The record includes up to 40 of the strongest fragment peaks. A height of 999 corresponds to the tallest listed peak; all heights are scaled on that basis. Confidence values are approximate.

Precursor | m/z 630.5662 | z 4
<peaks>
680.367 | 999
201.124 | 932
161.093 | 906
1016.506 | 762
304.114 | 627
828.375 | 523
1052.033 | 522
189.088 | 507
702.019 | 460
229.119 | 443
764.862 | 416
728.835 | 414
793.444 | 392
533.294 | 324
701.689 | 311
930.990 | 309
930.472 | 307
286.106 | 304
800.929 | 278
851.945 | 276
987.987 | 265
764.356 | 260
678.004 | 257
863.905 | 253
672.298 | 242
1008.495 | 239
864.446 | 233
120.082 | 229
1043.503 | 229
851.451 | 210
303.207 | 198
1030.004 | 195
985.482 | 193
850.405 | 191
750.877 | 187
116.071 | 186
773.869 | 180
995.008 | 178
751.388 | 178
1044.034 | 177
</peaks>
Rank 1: no confident match

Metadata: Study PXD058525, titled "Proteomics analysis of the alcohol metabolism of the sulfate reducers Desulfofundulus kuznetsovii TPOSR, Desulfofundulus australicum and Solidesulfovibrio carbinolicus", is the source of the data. Protein digestion was performed with trypsin. MS instrument: Orbitrap Exploris 480 | fragmentation: HCD.